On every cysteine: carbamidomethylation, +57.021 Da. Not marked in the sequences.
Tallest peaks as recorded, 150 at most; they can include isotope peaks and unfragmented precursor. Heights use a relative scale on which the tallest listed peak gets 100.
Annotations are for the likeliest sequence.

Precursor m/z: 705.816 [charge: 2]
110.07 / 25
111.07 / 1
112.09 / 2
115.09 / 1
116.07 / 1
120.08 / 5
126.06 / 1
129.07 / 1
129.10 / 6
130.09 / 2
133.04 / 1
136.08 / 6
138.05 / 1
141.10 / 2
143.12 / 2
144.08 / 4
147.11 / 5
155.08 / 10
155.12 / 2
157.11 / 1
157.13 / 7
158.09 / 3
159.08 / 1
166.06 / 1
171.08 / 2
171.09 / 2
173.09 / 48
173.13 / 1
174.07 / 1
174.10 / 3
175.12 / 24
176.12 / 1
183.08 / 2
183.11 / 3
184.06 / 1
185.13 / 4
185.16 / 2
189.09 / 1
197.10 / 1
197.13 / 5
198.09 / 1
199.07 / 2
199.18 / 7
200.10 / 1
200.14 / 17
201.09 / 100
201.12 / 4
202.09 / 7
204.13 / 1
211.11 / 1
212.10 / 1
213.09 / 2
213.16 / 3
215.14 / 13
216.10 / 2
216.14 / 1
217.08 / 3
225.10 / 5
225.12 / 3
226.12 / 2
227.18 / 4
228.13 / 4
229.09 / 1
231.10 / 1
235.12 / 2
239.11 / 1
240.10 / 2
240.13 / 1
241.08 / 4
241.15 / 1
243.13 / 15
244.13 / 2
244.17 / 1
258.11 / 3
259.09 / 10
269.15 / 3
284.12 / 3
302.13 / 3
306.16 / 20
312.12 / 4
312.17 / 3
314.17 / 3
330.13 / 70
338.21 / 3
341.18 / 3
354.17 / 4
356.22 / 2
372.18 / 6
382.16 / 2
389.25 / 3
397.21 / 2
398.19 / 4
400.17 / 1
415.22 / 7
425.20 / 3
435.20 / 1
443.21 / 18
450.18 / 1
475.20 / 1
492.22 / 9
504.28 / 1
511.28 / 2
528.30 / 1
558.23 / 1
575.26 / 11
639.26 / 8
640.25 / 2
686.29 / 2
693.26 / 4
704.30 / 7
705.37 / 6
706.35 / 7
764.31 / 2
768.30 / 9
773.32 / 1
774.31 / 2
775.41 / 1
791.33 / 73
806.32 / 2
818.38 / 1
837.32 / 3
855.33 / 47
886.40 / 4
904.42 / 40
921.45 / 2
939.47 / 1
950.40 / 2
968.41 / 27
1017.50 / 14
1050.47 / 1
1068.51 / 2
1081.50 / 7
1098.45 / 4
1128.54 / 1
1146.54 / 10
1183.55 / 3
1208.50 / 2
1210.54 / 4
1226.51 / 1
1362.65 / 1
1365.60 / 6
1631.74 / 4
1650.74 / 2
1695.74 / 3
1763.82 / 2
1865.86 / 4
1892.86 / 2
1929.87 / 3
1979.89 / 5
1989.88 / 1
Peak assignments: 175.12 y1, 306.16 y2, 435.20 y3, 492.22 y4, 639.26 y5, 768.30 y6, 855.33 y7, 968.41 y8, 1081.50 y9, 1210.54 y10, 201.09 b2, 330.13 b3, 443.21 b4, 157.11 y1-H2O, 158.09 y1-NH3, 475.20 y4-NH3, 575.26 y5-CH4SO, 704.30 y6-CH4SO, 791.33 y7-CH4SO, 837.32 y7-H2O, 904.42 y8-CH4SO, 950.40 y8-H2O, 1017.50 y9-CH4SO, 1146.54 y10-CH4SO, 183.08 b2-H2O, 312.12 b3-H2O, 425.20 b4-H2O, 173.09 a2, 302.13 a3, 415.22 a4, 173.13 int(IS-CO), 183.11 int(IS-H2O), 189.09 int(SE-CO), 199.07 int(SE-H2O), 199.18 int(LI-CO), 201.12 int(IS), 215.14 int(EL-CO), 217.08 int(SE), 225.12 int(EL-H2O), 227.18 int(LI), 231.10 int(EE-CO), 241.08 int(EE-H2O), 243.13 int(EL), 259.09 int(EE), 338.21 int(ELI-H2O), 356.22 int(ELI), 372.18 int(EEL), 112.09 immonium R-NH3, 174.10 a2 M+1, 176.12 y1 M+1, 202.09 b2 M+1, 216.14 int(EL-CO) M+1
Peptide matches:
- AEELISEM(+15.99)GEMR - confident, 99%
Modifications: oxidation on M8
Elemental formula: C56H95N15O23S2
Calculated monoisotopic mass: 1409.6167 Da
Intensity explained: 70%
Cleavages seen: 10 of 11
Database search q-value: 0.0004

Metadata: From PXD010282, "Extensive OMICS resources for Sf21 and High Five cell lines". The study covers Spodoptera frugiperda and Trichoplusia ni. Experimental condition: strain: Sf21; material: cells; extract: tryptic peptides, high pH reversed-phase prefractionated; method: MaxQuant Andromeda peak list, HCD FTMS. Protease: trypsin. Peaks come from MaxQuant's processed lists, in which most multiply charged fragments are given as 1+.